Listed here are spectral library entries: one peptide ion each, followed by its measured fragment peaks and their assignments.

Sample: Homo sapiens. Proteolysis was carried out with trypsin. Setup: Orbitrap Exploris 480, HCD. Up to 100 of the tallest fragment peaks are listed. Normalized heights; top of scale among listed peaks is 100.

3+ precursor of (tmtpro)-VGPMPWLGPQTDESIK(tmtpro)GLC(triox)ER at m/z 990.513
productMz=110.071 abundance=5 | productMz=112.087 abundance=2 label=imm(R-17) | productMz=115.087 abundance=3 | productMz=116.071 abundance=5 | productMz=120.081 abundance=8 | productMz=136.076 abundance=8 | productMz=155.082 abundance=5 label=GP internal | productMz=158.092 abundance=3 label=y1-17 |
productMz=159.092 abundance=2 label=imm(W) | productMz=167.081 abundance=3 | productMz=169.098 abundance=2 | productMz=173.150 abundance=2 | productMz=175.119 abundance=100 label=y1 | productMz=183.149 abundance=2 | productMz=185.092 abundance=2 | productMz=186.089 abundance=2 |
productMz=189.087 abundance=2 | productMz=197.129 abundance=2 | productMz=198.088 abundance=2 | productMz=198.124 abundance=2 label=PQ-28 internal | productMz=201.123 abundance=3 label=SI internal | productMz=212.103 abundance=2 | productMz=226.119 abundance=6 label=PQ internal | productMz=226.667 abundance=5 |
productMz=230.170 abundance=10 | productMz=231.062 abundance=2 | productMz=233.180 abundance=3 | productMz=242.150 abundance=3 | productMz=247.108 abundance=2 | productMz=248.194 abundance=2 | productMz=256.145 abundance=5 label=PW-28 internal | productMz=268.165 abundance=2 label=LGP internal |
productMz=269.124 abundance=2 | productMz=279.683 abundance=5 | productMz=283.141 abundance=5 label=GPQ internal | productMz=284.140 abundance=6 label=PW internal | productMz=286.151 abundance=7 label=y2-18 | productMz=287.135 abundance=3 label=y2-17 | productMz=304.162 abundance=65 label=y2 | productMz=305.214 abundance=18 label=intact tag |
productMz=313.152 abundance=2 | productMz=323.225 abundance=3 | productMz=362.238 abundance=2 | productMz=376.288 abundance=9 label=a1 | productMz=388.288 abundance=12 | productMz=397.223 abundance=3 label=PWL internal | productMz=404.283 abundance=21 label=b1 | productMz=418.172 abundance=2 |
productMz=418.298 abundance=5 | productMz=420.242 abundance=2 | productMz=437.145 abundance=3 label=y3-18 | productMz=442.193 abundance=2 label=PQTD internal | productMz=447.151 abundance=2 | productMz=451.320 abundance=7 | productMz=455.156 abundance=12 label=y3 | productMz=461.304 abundance=14 label=b2 |
productMz=490.330 abundance=2 label=K(tmtpro)G internal | productMz=518.326 abundance=2 | productMz=538.348 abundance=2 | productMz=558.357 abundance=4 label=b3 | productMz=575.420 abundance=3 | productMz=590.222 abundance=2 | productMz=603.415 abundance=8 label=IK(tmtpro)G internal | productMz=617.245 abundance=2 |
productMz=631.412 abundance=2 | productMz=646.458 abundance=5 | productMz=661.403 abundance=12 label=a4 | productMz=672.438 abundance=2 | productMz=682.338 abundance=3 label=PMPWLG internal | productMz=688.397 abundance=3 | productMz=689.397 abundance=36 label=b4 | productMz=690.448 abundance=2 label=SIK(tmtpro)G internal |
productMz=716.504 abundance=2 label=IK(tmtpro)GL internal | productMz=733.459 abundance=2 | productMz=747.461 abundance=2 | productMz=783.922 abundance=2 | productMz=801.478 abundance=4 | productMz=834.456 abundance=2 | productMz=852.388 abundance=2 | productMz=883.456 abundance=3 |
productMz=928.538 abundance=2 | productMz=944.534 abundance=9 label=a6 | productMz=972.531 abundance=11 label=b6 | productMz=1049.600 abundance=2 | productMz=1057.557 abundance=3 label=y6 | productMz=1085.614 abundance=5 label=b7 | productMz=1142.633 abundance=3 label=b8 | productMz=1159.138 abundance=2 |
productMz=1257.677 abundance=2 label=y8 | productMz=1260.678 abundance=2 | productMz=1295.619 abundance=2 | productMz=1430.777 abundance=3 | productMz=1471.345 abundance=2 | productMz=1603.732 abundance=2 | productMz=2116.032 abundance=3 | productMz=2358.079 abundance=2 |
productMz=2386.672 abundance=3 | productMz=2386.970 abundance=2 | productMz=2468.999 abundance=3 | productMz=2658.967 abundance=2
Estimated confidence: 90%

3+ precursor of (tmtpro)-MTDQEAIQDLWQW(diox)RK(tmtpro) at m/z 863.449
productMz=110.071 abundance=32 | productMz=112.087 abundance=14 label=imm(R-17) | productMz=115.087 abundance=13 | productMz=120.081 abundance=42 | productMz=136.076 abundance=78 | productMz=141.102 abundance=11 | productMz=155.082 abundance=10 | productMz=158.093 abundance=9 |
productMz=159.092 abundance=37 label=imm(W) | productMz=171.113 abundance=8 | productMz=173.150 abundance=9 | productMz=175.119 abundance=60 | productMz=179.170 abundance=14 | productMz=201.123 abundance=15 label=DL-28 internal | productMz=205.032 abundance=35 | productMz=217.082 abundance=10 label=TD internal |
productMz=226.664 abundance=9 | productMz=229.118 abundance=9 label=DL internal | productMz=230.170 abundance=88 | productMz=232.177 abundance=14 | productMz=233.180 abundance=43 | productMz=241.082 abundance=10 | productMz=244.093 abundance=26 label=DQ internal | productMz=258.109 abundance=17 label=QE internal |
productMz=304.214 abundance=22 label=y2(2+) | productMz=305.215 abundance=100 label=intact tag | productMz=311.171 abundance=9 | productMz=315.145 abundance=11 label=WQ internal | productMz=323.225 abundance=12 | productMz=329.146 abundance=8 label=QEA internal | productMz=345.141 abundance=8 label=TDQ internal | productMz=357.178 abundance=18 label=IQD internal |
productMz=388.288 abundance=39 | productMz=404.283 abundance=9 | productMz=408.261 abundance=30 label=a1 | productMz=418.299 abundance=20 | productMz=436.255 abundance=67 label=b1 | productMz=446.285 abundance=11 | productMz=447.285 abundance=11 | productMz=451.321 abundance=67 label=y1 |
productMz=455.219 abundance=20 | productMz=509.306 abundance=10 label=a2 | productMz=537.302 abundance=21 label=b2 | productMz=547.319 abundance=12 | productMz=548.324 abundance=19 | productMz=580.363 abundance=10 | productMz=590.394 abundance=33 label=y2-17 | productMz=607.421 abundance=48 label=y2 |
productMz=626.860 abundance=27 label=y6(2+) | productMz=645.398 abundance=8 | productMz=652.329 abundance=79 label=b3 | productMz=656.375 abundance=22 | productMz=662.425 abundance=10 | productMz=663.379 abundance=10 | productMz=708.369 abundance=10 | productMz=755.442 abundance=12 |
productMz=780.388 abundance=38 label=b4 | productMz=790.450 abundance=8 | productMz=808.465 abundance=12 label=y3-17 | productMz=820.409 abundance=17 | productMz=825.489 abundance=16 label=y3 | productMz=845.457 abundance=10 | productMz=881.434 abundance=11 label=a5 | productMz=909.429 abundance=52 label=b5 |
productMz=953.548 abundance=13 label=y4 | productMz=960.500 abundance=9 label=y12-17(2+) | productMz=980.468 abundance=77 label=b6 | productMz=1075.546 abundance=8 label=b7-18 | productMz=1091.577 abundance=10 | productMz=1092.574 abundance=22 | productMz=1093.559 abundance=30 label=b7 | productMz=1095.582 abundance=18 |
productMz=1096.592 abundance=18 | productMz=1097.594 abundance=32 | productMz=1122.597 abundance=12 label=y5-17 | productMz=1139.628 abundance=21 label=y5 | productMz=1214.605 abundance=13 | productMz=1217.115 abundance=20 | productMz=1221.610 abundance=9 label=b8 | productMz=1235.683 abundance=10 label=y6-17 |
productMz=1247.614 abundance=9 | productMz=1252.713 abundance=45 label=y6 | productMz=1336.638 abundance=28 label=b9 | productMz=1350.716 abundance=8 label=y7-17 | productMz=1367.742 abundance=31 label=y7 | productMz=1449.729 abundance=11 label=b10 | productMz=1478.776 abundance=15 label=y8-17 | productMz=1495.800 abundance=37 label=y8 |
productMz=1504.713 abundance=11 | productMz=1524.800 abundance=11 | productMz=1608.879 abundance=21 label=y9 | productMz=1679.921 abundance=21 label=y10 | productMz=1762.881 abundance=10 | productMz=1764.882 abundance=14 | productMz=1780.894 abundance=12 | productMz=1808.967 abundance=10 label=y11 |
productMz=2001.916 abundance=11 | productMz=2268.060 abundance=10 | productMz=2275.101 abundance=9 | productMz=2278.114 abundance=10
Estimated confidence: 90%

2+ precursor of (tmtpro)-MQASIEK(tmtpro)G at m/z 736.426
productMz=110.071 abundance=52 | productMz=112.051 abundance=8 | productMz=112.087 abundance=8 | productMz=115.087 abundance=11 | productMz=120.081 abundance=8 | productMz=135.667 abundance=6 | productMz=136.076 abundance=17 | productMz=143.164 abundance=7 |
productMz=158.092 abundance=10 | productMz=161.496 abundance=7 | productMz=169.118 abundance=7 | productMz=172.420 abundance=6 | productMz=173.150 abundance=14 | productMz=175.119 abundance=33 | productMz=175.441 abundance=8 | productMz=179.170 abundance=13 |
productMz=191.170 abundance=7 | productMz=201.331 abundance=7 | productMz=205.065 abundance=7 | productMz=224.831 abundance=8 | productMz=226.663 abundance=12 | productMz=226.672 abundance=9 | productMz=230.170 abundance=100 | productMz=232.177 abundance=20 |
productMz=233.180 abundance=41 | productMz=259.140 abundance=8 | productMz=298.553 abundance=6 | productMz=305.214 abundance=92 label=intact tag | productMz=306.821 abundance=7 | productMz=323.225 abundance=10 | productMz=355.141 abundance=7 | productMz=365.899 abundance=7 |
productMz=376.252 abundance=15 | productMz=388.288 abundance=30 | productMz=392.685 abundance=8 | productMz=408.238 abundance=6 | productMz=408.260 abundance=23 label=a1 | productMz=417.473 abundance=7 | productMz=436.255 abundance=65 label=b1 | productMz=449.268 abundance=11 |
productMz=451.233 abundance=7 | productMz=451.320 abundance=63 | productMz=508.342 abundance=36 label=y2 | productMz=564.314 abundance=43 label=b2 | productMz=564.404 abundance=13 | productMz=590.345 abundance=10 | productMz=607.355 abundance=10 label=a3 | productMz=617.254 abundance=8 |
productMz=619.377 abundance=8 label=y3-18 | productMz=635.350 abundance=31 label=b3 | productMz=637.383 abundance=29 label=y3 | productMz=651.399 abundance=11 | productMz=694.388 abundance=10 label=a4 | productMz=704.373 abundance=20 label=b4-18 | productMz=722.383 abundance=59 label=b4 | productMz=750.468 abundance=12 label=y4 |
productMz=807.474 abundance=13 label=a5 | productMz=817.461 abundance=8 label=b5-18 | productMz=835.466 abundance=20 label=b5 | productMz=837.499 abundance=27 label=y5 | productMz=890.525 abundance=7 label=y6-18 | productMz=908.536 abundance=12 label=y6 | productMz=918.294 abundance=8 | productMz=964.510 abundance=19 label=b6 |
productMz=981.530 abundance=8 | productMz=1106.237 abundance=8 | productMz=1166.075 abundance=7 | productMz=1211.457 abundance=8 | productMz=1222.282 abundance=7 | productMz=1239.686 abundance=8 | productMz=1258.464 abundance=9 | productMz=1310.708 abundance=8 |
productMz=1311.707 abundance=27 | productMz=1314.711 abundance=12 | productMz=1315.723 abundance=26 | productMz=1316.720 abundance=30
Estimated confidence: 99%